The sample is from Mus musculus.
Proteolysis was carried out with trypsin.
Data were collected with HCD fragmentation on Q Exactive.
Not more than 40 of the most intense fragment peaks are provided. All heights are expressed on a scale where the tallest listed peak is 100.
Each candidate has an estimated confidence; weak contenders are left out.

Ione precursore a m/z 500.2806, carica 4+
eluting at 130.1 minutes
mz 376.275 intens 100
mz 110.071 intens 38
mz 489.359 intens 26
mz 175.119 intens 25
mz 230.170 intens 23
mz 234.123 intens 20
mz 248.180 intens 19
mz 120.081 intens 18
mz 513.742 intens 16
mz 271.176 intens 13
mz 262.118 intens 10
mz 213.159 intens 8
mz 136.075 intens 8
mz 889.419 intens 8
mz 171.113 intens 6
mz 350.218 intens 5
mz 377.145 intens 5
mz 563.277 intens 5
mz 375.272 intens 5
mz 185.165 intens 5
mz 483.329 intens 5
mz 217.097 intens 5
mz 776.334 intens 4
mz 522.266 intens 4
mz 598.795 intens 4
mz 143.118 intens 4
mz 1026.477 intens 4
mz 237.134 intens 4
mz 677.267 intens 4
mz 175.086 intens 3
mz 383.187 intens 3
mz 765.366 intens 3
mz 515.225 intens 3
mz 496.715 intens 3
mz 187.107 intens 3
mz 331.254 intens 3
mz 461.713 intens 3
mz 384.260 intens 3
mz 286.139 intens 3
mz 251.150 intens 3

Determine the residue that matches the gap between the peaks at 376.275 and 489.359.
Spacing 113.084 -> leucine or isoleucine (L/I), residue mass 113.084.

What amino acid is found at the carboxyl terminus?
Lysine, written K.

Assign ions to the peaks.
y1+ 376.275 | y2+ 489.359 | b2+ 262.118 | b3+ 377.145 | b5+ 677.267 | b6+ 776.334 | b7+ 889.419 | b8+ 1026.477 | b8++ 513.742 | b9++ 563.277 | b10++ 598.795 | a2+ 234.123 | VA-CO internal 143.118 | VA internal 171.113 | VL-CO internal 185.165 | VL internal 213.159 | HV internal 237.134 | LH internal 251.150 | AVD internal 286.139 | HVL internal 350.218 | DYHV internal 515.225 | H immonium 110.071 | F immonium 120.081 | Y immonium 136.075 | whole tag 230.170

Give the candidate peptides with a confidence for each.
1) NFDYHVLHVAVDVIK(tmt) [near certain]